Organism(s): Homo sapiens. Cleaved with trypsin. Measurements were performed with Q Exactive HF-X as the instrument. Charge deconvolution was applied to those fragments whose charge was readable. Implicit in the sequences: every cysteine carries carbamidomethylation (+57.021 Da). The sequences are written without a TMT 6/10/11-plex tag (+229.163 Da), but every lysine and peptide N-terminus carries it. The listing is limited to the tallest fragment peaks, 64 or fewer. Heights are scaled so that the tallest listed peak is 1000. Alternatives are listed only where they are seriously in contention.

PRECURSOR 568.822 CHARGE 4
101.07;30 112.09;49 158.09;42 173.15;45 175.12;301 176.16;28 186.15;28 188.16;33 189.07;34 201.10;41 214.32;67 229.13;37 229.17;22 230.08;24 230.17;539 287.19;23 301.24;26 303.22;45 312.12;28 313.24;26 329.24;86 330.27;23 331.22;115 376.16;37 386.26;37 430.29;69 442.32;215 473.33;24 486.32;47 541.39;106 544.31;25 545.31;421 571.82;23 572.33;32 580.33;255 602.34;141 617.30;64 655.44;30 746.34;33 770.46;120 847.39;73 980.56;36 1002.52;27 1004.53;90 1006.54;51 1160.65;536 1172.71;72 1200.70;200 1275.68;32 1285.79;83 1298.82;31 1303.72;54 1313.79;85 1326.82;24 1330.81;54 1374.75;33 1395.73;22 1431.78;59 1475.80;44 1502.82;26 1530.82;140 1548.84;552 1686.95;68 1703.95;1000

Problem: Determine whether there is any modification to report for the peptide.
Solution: Nope.

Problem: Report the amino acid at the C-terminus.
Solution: That is arginine (R).

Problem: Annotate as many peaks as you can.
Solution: 175.12 -> y1 +R; 617.30 -> y5; 746.34 -> y6 +E; 847.39 -> y7 +T; 1303.72 -> y9 +KV; 1431.78 -> y10 +Q; 1502.82 -> y11 +A; 329.24 -> b1 +V; 442.32 -> b2 +L; 541.39 -> b3 +V; 655.44 -> b4 +N; 770.46 -> b5 +D; 1326.82 -> b8 +AQK; 158.09 -> y1-NH3; 301.24 -> a1; 1298.82 -> a8; 101.07 -> imm(Q); 112.09 -> imm(R-NH3); 230.17 -> tag ion

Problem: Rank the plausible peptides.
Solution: VLVNDAQKVTEGQQER
Match confidence: firm